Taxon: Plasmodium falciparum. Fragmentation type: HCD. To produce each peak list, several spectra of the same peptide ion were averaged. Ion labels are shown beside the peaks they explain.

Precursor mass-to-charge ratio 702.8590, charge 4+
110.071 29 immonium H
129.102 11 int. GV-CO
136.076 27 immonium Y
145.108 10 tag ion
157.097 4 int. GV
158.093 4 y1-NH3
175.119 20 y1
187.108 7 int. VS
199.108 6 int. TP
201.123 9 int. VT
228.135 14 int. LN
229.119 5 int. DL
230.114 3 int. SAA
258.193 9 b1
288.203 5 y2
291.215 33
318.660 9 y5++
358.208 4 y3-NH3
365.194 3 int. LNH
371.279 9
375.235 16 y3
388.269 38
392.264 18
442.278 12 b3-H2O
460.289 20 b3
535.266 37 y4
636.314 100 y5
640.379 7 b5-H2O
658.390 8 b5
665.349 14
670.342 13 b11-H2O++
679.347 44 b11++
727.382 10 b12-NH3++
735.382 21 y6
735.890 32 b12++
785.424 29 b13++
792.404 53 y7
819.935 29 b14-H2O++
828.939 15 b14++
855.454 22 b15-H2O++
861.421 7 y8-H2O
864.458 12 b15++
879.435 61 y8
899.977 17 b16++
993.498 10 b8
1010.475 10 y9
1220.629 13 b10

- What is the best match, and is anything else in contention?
  (+144.10)-LTTPTYGDLNHLVSAAMSGVTC(+57.02)SLR, 99%

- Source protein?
  Tubulin beta chain (PF10_0084, Q7KQL5), residues 217 to 241.